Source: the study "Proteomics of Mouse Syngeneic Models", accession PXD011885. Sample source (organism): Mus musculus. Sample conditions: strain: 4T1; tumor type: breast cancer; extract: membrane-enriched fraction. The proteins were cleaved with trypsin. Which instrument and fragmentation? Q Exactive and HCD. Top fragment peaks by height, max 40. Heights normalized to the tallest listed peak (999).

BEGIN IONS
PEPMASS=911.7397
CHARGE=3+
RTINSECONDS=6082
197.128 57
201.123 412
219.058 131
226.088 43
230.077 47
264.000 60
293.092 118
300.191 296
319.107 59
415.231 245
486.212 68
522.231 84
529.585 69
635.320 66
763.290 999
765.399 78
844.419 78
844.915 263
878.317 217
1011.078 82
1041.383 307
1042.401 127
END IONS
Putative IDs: {"SLVMPSEHAILDNDGLYDPEC[Carbamidomethyl]DDK": "low"}
Neutral mass: 2732.197 Da
Interpreted peaks:
b2	201.123
internal-DN	230.077
b3	300.191
internal-PSEHA	522.231
y6	763.290
y7	878.317
y8	1041.383